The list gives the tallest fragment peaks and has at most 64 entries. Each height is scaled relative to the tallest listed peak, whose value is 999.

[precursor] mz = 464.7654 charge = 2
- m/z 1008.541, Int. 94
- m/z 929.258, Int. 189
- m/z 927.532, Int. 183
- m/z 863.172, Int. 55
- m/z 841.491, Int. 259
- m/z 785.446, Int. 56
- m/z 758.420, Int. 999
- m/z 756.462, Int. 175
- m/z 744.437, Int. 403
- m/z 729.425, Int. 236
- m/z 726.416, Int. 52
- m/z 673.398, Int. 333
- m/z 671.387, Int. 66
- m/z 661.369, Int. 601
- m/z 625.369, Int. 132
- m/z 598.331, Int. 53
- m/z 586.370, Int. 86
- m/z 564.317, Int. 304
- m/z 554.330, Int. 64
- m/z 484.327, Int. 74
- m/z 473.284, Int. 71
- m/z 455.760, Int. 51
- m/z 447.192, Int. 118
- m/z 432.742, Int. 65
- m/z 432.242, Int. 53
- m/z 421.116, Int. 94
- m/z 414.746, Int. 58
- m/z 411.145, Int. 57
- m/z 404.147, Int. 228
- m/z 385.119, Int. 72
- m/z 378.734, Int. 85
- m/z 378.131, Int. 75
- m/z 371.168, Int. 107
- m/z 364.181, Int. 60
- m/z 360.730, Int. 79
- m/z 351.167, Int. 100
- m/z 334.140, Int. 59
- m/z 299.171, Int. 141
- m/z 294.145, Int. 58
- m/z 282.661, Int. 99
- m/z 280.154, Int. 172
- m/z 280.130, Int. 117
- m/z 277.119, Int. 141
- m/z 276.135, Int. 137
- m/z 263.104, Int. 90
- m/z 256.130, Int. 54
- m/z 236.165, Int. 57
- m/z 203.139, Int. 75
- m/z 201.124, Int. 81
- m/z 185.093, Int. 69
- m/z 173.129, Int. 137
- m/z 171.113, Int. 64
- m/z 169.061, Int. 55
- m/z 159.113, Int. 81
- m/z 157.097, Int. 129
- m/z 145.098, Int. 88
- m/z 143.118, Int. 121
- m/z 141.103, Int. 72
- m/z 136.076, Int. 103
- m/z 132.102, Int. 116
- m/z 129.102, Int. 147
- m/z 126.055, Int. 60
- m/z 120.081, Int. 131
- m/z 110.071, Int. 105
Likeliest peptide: SPASLQRGL - 0.99
Elemental formula: C39H69N13O13 | Monoisotopic mass: 927.5138 Da | Error: +2.7 ppm | Matched intensity: 19% | Protein match: Ankyrin repeat domain-containing protein 50 (ANKRD50, Q9ULJ7) | Position in protein: 95-103 | Neutral mass: 927.516 Da | Residues the ladder does not order: Q6-G8
Marked peaks: 132.102 y1 | 473.284 y4 | 586.370 y5 | 673.398 y6 | 744.437 y7 | 841.491 y8 | 185.093 b2 | 256.130 b3 | 171.113 y2-H2O | 157.097 a2 | 455.760 parent-H2O++

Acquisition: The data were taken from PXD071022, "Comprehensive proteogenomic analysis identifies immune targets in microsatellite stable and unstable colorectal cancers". The sample material stems from Homo sapiens. Recorded for this sample: material: primary tumor tissue (colon); clinical group: colorectal adenocarcinoma; extract: HLA class I peptides (W6/32 immunoprecipitation). No protease was added before measurement. Spectra were acquired on Orbitrap Ascend.